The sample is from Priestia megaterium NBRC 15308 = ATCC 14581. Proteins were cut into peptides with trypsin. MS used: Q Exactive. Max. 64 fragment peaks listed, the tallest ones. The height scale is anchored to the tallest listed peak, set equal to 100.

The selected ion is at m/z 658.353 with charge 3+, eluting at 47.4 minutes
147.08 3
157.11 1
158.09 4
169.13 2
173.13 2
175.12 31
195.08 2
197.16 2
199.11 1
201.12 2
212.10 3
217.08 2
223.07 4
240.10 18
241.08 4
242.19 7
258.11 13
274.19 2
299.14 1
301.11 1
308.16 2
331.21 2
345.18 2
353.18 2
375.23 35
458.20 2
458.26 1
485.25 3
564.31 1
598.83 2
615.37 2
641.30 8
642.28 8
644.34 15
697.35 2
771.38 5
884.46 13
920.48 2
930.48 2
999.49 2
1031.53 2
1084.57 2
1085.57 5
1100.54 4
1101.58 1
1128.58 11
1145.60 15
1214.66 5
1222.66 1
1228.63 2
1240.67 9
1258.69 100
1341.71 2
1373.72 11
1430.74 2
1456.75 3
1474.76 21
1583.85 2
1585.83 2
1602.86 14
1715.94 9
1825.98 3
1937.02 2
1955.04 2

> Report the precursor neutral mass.
Mass (neutral) 1972.037 Da, computed as (m/z − 1.00728) × 3.

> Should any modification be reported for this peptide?
Negative.

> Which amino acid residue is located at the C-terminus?
R, arginine.

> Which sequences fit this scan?
- EQLKTDLPTFRPGDTVR, confident

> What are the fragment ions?
175.12 [y1+ +R], 274.19 [y2+ +V], 375.23 [y3+ +T], 644.34 [y6+ +PGD], 1145.60 [y10+], 1258.69 [y11+ +L], 1373.72 [y12+ +D], 1474.76 [y13+ +T], 1602.86 [y14+ +K], 1715.94 [y15+ +L], 258.11 [b2+ +EQ], 157.11 [y1-H2O+], 158.09 [y1-NH3+], 930.48 [y8-NH3+], 1031.53 [y9-NH3+], 1128.58 [y10-NH3+], 1240.67 [y11-H2O+], 1456.75 [y13-H2O+], 1585.83 [y14-NH3+], 1825.98 [y16-H2O+], 240.10 [b2-H2O+], 241.08 [b2-NH3+], 353.18 [b3-H2O+], 697.35 [b6-H2O+], 173.13 [internal TV-CO], 199.11 [internal PT], 201.12 [internal TV], 217.08 [internal TD], 242.19 [internal LK], 345.18 [internal KTD], 458.26 [internal LKTD]

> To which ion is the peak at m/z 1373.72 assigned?
The ion y12+ accounts for m/z 1373.72: the last 12 residues (DLPTFRPGDTVR), charge 1+.